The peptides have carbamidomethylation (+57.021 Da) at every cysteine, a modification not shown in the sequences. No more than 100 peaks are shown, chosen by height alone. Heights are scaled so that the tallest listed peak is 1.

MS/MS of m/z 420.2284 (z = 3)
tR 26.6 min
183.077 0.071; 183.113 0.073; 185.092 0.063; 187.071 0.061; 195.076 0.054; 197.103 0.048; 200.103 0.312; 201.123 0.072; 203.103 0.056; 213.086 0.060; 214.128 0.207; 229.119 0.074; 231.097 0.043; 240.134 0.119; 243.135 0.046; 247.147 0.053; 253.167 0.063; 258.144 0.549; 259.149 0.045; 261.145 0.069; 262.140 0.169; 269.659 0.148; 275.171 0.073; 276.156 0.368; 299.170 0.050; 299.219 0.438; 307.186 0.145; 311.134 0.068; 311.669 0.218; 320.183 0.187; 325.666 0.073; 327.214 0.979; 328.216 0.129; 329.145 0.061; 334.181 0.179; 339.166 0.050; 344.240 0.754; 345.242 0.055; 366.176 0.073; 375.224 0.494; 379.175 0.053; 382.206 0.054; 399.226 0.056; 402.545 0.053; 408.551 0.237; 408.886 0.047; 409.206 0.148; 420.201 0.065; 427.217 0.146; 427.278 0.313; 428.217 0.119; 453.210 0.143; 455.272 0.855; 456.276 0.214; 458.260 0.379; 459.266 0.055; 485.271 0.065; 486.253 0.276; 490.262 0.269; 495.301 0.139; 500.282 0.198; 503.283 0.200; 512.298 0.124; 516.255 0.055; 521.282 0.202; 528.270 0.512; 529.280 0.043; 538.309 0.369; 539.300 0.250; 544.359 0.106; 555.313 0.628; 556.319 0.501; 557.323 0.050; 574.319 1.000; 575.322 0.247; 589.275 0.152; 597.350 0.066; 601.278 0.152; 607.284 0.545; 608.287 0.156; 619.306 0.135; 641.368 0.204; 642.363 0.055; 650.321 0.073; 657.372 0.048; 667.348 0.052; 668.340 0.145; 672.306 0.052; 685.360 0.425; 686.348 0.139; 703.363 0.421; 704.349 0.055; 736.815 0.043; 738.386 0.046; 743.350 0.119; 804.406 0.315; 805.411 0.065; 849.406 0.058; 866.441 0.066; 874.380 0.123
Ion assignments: y2 (276.156), y3 (375.224), y4 (503.283), y5 (574.319), y6 (703.363), y7 (804.406), b2 (214.128), b3 (327.214), b4 (455.272), b6 (685.360), y2-H2O (258.144), y4-H2O (485.271), y4-NH3 (486.253), b2-NH3 (197.103), b5-H2O (538.309), b5-H2O^2+ (269.659), b6-H2O (667.348), b6-NH3 (668.340), b6-H2O^2+ (334.181), b7-H2O (738.386), b8-H2O (866.441), a3 (299.219), a4 (427.278), a6 (657.372), internal-AQ (200.103), internal-VE-CO (201.123), internal-TE-CO (203.103), internal-TE-H2O (213.086), internal-VE (229.119), internal-TE (231.097), internal-GLQ (299.170), internal-EAQ-H2O (311.134), internal-EAQ (329.145), internal-EAQV (428.217), y2-H2O iso1 (259.149), b3 iso1 (328.216), b4 iso1 (456.276), y5 iso1 (575.322), y7 iso1 (805.411)
Peptide call: RGLQTEAQVEK - almost certain, 99%
Chemical formula: C52H91N17O19 | Monoisotopic mass: 1257.6677 Da | Precursor mass error: -3.4 ppm | Protein: CTTNBP2 N-terminal-like protein (CTTNBP2NL, Q9P2B4) | Protein positions: 227-237 | Protein's organism: Homo sapiens | Order not fixed by the main ion series: R1-G2, E10-K11

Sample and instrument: The material is from Homo sapiens. Recorded for this sample: run type: fraction series; material: cell lysate tryptic digest; method: 2D SCX-RP UHPLC-MS/MS, long gradients; fraction: SCX 50 mM salt step. The digest was prepared with trypsin. Tandem mass spectra were obtained by HCD.